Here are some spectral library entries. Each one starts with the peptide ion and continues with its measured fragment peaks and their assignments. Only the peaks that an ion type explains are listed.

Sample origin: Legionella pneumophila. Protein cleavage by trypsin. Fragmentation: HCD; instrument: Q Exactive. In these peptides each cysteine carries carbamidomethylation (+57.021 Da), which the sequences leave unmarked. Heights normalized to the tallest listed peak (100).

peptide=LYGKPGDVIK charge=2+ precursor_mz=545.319
628.367 ... 100 y6+
185.165 ... 98 int(VI-CO)
136.076 ... 81 imm. Y
249.160 ... 76 a2+
129.102 ... 74 y1-H2O+
813.484 ... 64 y8+
186.124 ... 50 int(GK)
147.113 ... 39 y1+
213.160 ... 30 int(VI)
260.197 ... 24 y2+
369.177 ... 22 int(PGDV)
488.777 ... 21 y9++
130.086 ... 20 y1-NH3+
482.261 ... 16 int(PGDVI)
277.155 ... 16 b2+
830.441 ... 15 b8+
976.547 ... 13 y9+
270.108 ... 10 int(PGD)
359.265 ... 9 y3+
349.187 ... 9 int(YGK)
Confidence in the match: 0.99

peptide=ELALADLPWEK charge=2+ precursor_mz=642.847
559.288 ... 100 y4+
215.139 ... 96 a2+
858.436 ... 73 y7+
243.134 ... 48 b2+
672.372 ... 43 y5+
787.399 ... 40 y6+
314.171 ... 39 b3+
1042.557 ... 33 y9+
971.521 ... 32 y8+
185.129 ... 22 int(LA)
296.160 ... 22 b3-H2O+
157.134 ... 22 int(LA-CO)
413.182 ... 17 int(PWE)
129.102 ... 15 y1-H2O+
286.176 ... 14 a3+
409.244 ... 14 b4-H2O+
225.123 ... 14 b2-H2O+
284.139 ... 12 int(PW)
300.155 ... 12 int(LAD)
147.113 ... 10 y1+
Confidence in the match: 0.99

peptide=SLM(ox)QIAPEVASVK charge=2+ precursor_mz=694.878
800.452 ... 100 y8+
276.101 ... 72 int(M(ox)Q)
729.414 ... 69 y7+
913.535 ... 36 y9+
476.217 ... 23 b4+
173.129 ... 23 a2+
389.185 ... 18 int(LM(ox)Q)
1041.593 ... 17 y10+
348.159 ... 17 b3+
1024.567 ... 16 y10-NH3+
201.123 ... 14 b2+
147.113 ... 14 y1+
404.250 ... 13 y4+
129.102 ... 13 y1-H2O+
589.301 ... 9 b5+
333.213 ... 9 y3+
503.318 ... 9 y5+
397.208 ... 9 int(APEV)
326.171 ... 8 int(PEV)
101.071 ... 8 imm. Q
229.118 ... 7 int(EV)
561.307 ... 6 a5+
284.160 ... 6 b3-CH4SO+
Confidence in the match: 0.99

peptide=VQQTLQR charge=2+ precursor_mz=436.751
645.369 ... 100 y5+
517.310 ... 33 y4+
228.134 ... 31 b2+
211.108 ... 23 b2-NH3+
756.400 ... 22 y6-NH3+
378.212 ... 21 y6-H2O++
175.119 ... 18 y1+
303.178 ... 15 y2+
627.358 ... 14 y5-H2O+
628.339 ... 12 y5-NH3+
773.427 ... 11 y6+
416.262 ... 10 y3+
101.071 ... 5 imm. Q
286.151 ... 5 y2-NH3+
200.140 ... 4 a2+
314.183 ... 3 y5-H2O++
257.125 ... 3 int(QQ)
399.235 ... 2 y3-NH3+
356.193 ... 2 b3+
Confidence in the match: 0.99